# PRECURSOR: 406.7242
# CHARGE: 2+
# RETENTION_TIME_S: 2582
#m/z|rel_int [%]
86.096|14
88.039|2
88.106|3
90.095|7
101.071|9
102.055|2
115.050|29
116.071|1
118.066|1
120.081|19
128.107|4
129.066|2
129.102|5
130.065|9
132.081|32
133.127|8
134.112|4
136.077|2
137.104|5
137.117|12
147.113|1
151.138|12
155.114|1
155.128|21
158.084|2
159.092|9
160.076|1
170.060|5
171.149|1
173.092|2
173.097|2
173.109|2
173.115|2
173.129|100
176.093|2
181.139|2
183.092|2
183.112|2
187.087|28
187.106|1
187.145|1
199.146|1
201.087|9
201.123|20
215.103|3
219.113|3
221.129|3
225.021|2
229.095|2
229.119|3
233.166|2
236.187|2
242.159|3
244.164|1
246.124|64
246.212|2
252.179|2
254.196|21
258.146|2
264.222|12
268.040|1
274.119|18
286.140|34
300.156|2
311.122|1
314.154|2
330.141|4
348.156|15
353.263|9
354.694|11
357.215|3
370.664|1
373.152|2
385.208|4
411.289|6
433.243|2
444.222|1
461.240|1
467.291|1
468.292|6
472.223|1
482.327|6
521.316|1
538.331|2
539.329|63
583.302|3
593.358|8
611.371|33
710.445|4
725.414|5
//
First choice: SWADVVK(+8)
Confidence: 99%
Elemental formula: C31[13C]6H57N7[15N]2O11
Calculated monoisotopic mass: 811.4320 Da
Precursor mass error: +2.3 ppm
Share of listed intensity explained: 37%
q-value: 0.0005
Source protein: Proliferation marker protein Ki-67 (MKI67, P46013)
Location: 660-666
Order not shown by the fragments: none
Assignments: 155.128 -> y1; 254.196 -> y2; 353.263 -> y3; 468.292 -> y4; 539.329 -> y5; 725.414 -> y6; 274.119 -> b2; 137.117 -> y1-18; 236.187 -> y2-18; 521.316 -> y5-18; 354.694 -> y6-17^2+; 246.124 -> a2; 286.140 -> int(ADV); 373.152 -> int(WAD); 385.208 -> int(ADVV); 472.223 -> int(WADV); 88.039 -> D immonium; 159.092 -> W immonium

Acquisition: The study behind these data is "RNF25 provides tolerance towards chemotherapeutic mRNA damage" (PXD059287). Sample species: Homo sapiens. The protease here was trypsin. Instrument used: Q Exactive Plus. Fragmentation used: HCD.